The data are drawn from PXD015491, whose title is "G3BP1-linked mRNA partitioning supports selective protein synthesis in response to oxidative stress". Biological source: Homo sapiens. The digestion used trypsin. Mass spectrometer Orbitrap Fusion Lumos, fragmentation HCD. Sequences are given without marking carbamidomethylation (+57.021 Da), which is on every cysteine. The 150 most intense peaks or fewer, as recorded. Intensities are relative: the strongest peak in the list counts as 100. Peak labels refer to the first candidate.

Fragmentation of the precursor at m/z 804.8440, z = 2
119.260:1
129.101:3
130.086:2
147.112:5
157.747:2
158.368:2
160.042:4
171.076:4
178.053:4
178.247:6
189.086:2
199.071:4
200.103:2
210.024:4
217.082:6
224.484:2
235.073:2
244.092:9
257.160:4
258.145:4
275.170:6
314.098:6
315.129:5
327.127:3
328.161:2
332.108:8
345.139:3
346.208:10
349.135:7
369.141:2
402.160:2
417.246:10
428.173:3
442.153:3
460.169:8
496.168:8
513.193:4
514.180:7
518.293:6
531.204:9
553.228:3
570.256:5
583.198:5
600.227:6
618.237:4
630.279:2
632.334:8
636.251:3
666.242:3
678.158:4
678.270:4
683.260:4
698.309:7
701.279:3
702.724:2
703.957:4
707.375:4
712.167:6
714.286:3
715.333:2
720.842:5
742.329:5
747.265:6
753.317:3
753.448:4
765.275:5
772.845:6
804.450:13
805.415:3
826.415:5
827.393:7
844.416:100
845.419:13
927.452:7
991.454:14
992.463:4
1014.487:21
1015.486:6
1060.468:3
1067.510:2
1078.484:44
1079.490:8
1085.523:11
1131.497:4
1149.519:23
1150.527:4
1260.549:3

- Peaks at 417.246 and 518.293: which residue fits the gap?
  Gap 101.047: threonine (T), residue mass 101.048.

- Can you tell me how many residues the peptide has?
  A total of 15 residues.

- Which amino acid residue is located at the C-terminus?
  Residue: lysine (K).

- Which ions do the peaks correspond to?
  129.101 (y(1)-18), 130.086 (y(1)-17), 147.112 (y(1)), 189.086 (a(2)), 199.071 (b(2)-18), 200.103 (internal-QA), 217.082 (b(2)), 235.073 (internal-SM(+15.99)), 244.092 (internal-DQ), 257.160 (y(2)-18), 258.145 (y(2)-17), 275.170 (y(2)), 314.098 (b(3)-18), 315.129 (internal-DQA), 327.127 (internal-PDN), 332.108 (b(3)), 345.139 (internal-TDQ), 346.208 (y(3)), 402.160 (internal-DQAS), 417.246 (y(4)), 442.153 (b(4)-18), 460.169 (b(4)), 513.193 (b(5)-18), 514.180 (b(5)-17), 518.293 (y(5)), 531.204 (b(5)), 600.227 (b(6)-18), 618.237 (b(6)), 632.334 (y(6)), 747.265 (b(7)-18), 765.275 (b(7)), 772.845 (prec-64(2+)), 827.393 (y(8)-17), 844.416 (y(8)), 845.419 (y(8) 13C), 927.452 (y(9)-64), 991.454 (y(9)), 992.463 (y(9) 13C), 1014.487 (y(10)-64), 1015.486 (y(10)-64 13C), 1060.468 (y(10)-18), 1078.484 (y(10)), 1079.490 (y(10) 13C), 1085.523 (y(11)-64), 1149.519 (y(11)), 1150.527 (y(11) 13C), 1260.549 (y(12)-17)

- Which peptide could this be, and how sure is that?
  N(+0.98)TDQASM(+15.99)PDNTAAQK (99%)

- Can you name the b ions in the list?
  b2, b3, b4, b5, b6 and b7.